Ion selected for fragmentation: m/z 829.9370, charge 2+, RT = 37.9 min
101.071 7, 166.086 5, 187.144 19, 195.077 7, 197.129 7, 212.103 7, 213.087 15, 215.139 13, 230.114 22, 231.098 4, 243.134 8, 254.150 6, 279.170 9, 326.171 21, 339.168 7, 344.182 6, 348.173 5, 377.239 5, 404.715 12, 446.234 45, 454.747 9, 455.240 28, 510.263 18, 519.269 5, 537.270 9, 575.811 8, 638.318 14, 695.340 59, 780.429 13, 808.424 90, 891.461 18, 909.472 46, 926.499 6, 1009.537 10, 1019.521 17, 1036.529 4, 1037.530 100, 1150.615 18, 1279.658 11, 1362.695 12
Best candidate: (+229.16)-FC(+57.02)TGLTQIETLF
P(correct): 99%
Also possible: none in contention
Mods: a TMT 6/10/11-plex tag on the N-terminus and carbamidomethylation on C2
Calculated monoisotopic mass: 1657.8588 Da
Precursor error: +0.4 ppm
Backbone bonds with an ion: 11 of 11
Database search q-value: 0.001
Source protein: Creatine kinase B-type (CKB, P12277)
Location: 253-264
Termini: one end was not made by the enzyme
Order not fixed by the main ion series: none
Explained peaks: immonium Q 101.07, y1 166.09, internal LT-CO 187.14, internal LT-H2O 197.13, internal TQ-H2O 212.10, internal ET-H2O 213.09, internal LT 215.14, internal TQ 230.11, internal ET 231.10, internal IE 243.13, y2 279.17, internal IET-H2O 326.17, internal IET 344.18, b1 377.24, b2 537.27, b3 638.32, b4 695.34, a5 780.43, b5 808.42, b6-H2O 891.46, b6 909.47, a7 1009.54, b7-H2O 1019.52, b7 1037.53, b8 1150.62, b9 1279.66, b10-H2O 1362.70

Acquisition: The sample analysed here came from Homo sapiens. Recorded for this sample: material: sperm from semen; clinical group: normal. The proteins were cleaved with trypsin. The peptide ions were fragmented by HCD; the mass spectrometer was Orbitrap Fusion.